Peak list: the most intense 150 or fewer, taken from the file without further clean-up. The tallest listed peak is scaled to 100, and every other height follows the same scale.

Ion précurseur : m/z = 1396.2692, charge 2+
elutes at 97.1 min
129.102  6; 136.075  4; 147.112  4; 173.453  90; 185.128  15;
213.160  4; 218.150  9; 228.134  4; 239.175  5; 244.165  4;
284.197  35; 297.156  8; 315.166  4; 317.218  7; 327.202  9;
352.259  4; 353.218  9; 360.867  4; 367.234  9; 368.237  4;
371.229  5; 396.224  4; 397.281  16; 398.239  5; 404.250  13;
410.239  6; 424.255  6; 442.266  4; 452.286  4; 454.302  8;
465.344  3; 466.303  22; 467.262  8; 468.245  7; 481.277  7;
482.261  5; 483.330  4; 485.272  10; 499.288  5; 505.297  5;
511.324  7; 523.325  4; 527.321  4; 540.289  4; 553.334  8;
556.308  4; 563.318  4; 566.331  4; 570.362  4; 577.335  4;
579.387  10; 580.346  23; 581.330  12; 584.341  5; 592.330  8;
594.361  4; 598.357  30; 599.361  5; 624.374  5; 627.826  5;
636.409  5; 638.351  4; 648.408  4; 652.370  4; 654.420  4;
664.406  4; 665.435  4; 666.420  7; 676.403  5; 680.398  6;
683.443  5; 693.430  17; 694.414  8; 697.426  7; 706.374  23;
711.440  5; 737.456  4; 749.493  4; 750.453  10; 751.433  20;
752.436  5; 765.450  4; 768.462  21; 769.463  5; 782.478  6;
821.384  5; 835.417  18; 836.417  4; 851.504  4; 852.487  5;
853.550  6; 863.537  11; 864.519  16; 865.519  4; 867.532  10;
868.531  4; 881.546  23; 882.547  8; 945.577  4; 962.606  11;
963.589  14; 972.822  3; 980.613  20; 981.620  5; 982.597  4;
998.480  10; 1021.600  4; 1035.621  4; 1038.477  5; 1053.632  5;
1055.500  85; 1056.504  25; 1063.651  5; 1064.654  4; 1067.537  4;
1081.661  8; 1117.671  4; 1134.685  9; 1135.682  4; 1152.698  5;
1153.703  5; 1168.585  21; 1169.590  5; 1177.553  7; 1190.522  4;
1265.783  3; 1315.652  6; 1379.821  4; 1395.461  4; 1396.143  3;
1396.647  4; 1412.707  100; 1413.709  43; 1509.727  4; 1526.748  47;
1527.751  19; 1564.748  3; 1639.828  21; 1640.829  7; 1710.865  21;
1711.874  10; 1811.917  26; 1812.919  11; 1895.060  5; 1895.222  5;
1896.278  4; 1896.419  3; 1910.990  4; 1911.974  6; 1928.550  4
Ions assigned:
129.10: y1-18
136.08: immonium Y
147.11: y1
185.13: b2
213.16: int(LV)
218.15: y2
228.13: int(LN)
284.20: b3
297.16: int(LNS-18)
315.17: int(LNS)
317.22: y3
327.20: int(VLN)
371.23: int(SIGL)
396.22: int(ALNP)
397.28: b4
404.25: y4
483.33: a5
505.30: y5
511.32: b5
570.36: a6
580.35: b6-18
581.33: b6-17
592.33: y6
598.36: b6
599.36: b6 iso1
683.44: a7
693.43: b7-18
694.41: b7-17
706.37: y7
711.44: b7
750.45: b8-18
751.43: b8-17
752.44: b8-17 iso1
768.46: b8
769.46: b8 iso1
835.42: y8
836.42: y8 iso1
853.55: a9
863.54: b9-18
864.52: b9-17
865.52: b9-17 iso1
881.55: b9
882.55: b9 iso1
962.61: b10-18
963.59: b10-17
980.61: b10
981.62: b10 iso1
998.48: y9
1038.48: y10-17
1055.50: y10
1056.50: y10 iso1
1063.65: b11-18
1064.65: b11-18 iso1
1081.66: b11
1134.69: b12-18
1135.68: b12-18 iso1
1152.70: b12
1153.70: b12 iso1
1168.59: y11
1169.59: y11 iso1
1265.78: b13
1315.65: y12
1379.82: b14
1412.71: y13
1413.71: y13 iso1
1509.73: y14-17
1526.75: y14
1527.75: y14 iso1
1639.83: y15
1640.83: y15 iso1
1710.87: y16
1711.87: y16 iso1
1811.92: y17
1812.92: y17 iso1
1910.99: y18
Peptide matches:
1) ALVLNSIGLVTALNPFIGYENSTSVAK (0.99)
Formula: C127H207N31O39
Mass error: +2.5 ppm
Backbone bonds with an ion: 25 of 26
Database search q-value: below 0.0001
From protein: Aspartate ammonia-lyase (aspA2, A0AA86E0R0)

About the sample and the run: The study's record names Sulfurospirillum multivorans and Sulfurospirillum cavolei NBRC 109482. Proteins were cut into peptides with trypsin. Mass spectrometer: Orbitrap Fusion. Fragmentation method: HCD.